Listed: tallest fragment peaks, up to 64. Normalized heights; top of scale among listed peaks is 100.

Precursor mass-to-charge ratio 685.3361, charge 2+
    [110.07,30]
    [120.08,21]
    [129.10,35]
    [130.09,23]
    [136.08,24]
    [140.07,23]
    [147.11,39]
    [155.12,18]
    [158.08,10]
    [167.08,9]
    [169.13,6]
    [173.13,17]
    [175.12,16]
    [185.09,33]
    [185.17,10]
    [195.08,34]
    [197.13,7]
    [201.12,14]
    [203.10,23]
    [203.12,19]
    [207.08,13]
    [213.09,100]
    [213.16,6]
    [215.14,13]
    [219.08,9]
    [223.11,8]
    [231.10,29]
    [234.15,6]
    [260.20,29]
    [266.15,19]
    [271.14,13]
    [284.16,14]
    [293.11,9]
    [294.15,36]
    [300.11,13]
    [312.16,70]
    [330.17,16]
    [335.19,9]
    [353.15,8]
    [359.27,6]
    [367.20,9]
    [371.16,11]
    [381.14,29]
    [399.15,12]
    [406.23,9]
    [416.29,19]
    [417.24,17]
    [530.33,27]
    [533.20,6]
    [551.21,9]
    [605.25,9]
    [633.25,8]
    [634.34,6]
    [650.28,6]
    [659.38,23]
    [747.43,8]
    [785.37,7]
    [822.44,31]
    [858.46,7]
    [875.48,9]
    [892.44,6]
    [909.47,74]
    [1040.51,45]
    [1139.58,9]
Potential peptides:
1. ETVMSYENGVLK 0.99
Formula: C59H96N14O21S
Monoisotopic mass: 1368.6595 Da
Precursor mass error: -1.4 ppm
Share of listed intensity explained: 57%
Order not fixed by the main ion series: E1-T2
Fragment annotation: 129.10: y1-H2O, 130.09: y1-NH3, 136.08: imm Y, 147.11: y1, 173.13: int TV-CO, 185.17: int VL-CO, 201.12: int TV, 203.10: a2, 213.09: b2-H2O, 213.16: int VL, 219.08: int MS, 231.10: b2, 260.20: y2, 271.14: int NGV, 293.11: int YE, 312.16: b3-H2O, 330.17: b3, 359.27: y3, 416.29: y4, 530.33: y5, 659.38: y6, 822.44: y7, 892.44: y8-NH3, 909.47: y8, 1040.51: y9, 1139.58: y10

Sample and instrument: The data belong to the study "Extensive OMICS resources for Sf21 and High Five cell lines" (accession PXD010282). The study's record names Spodoptera frugiperda and Trichoplusia ni. Recorded for this sample: strain: Sf21; material: cells; extract: tryptic peptides, high pH reversed-phase prefractionated; method: MaxQuant Andromeda peak list, HCD FTMS. Proteolysis: trypsin. These are deconvoluted peaks, so an ion of higher charge, the precursor included, can appear at its 1+ m/z.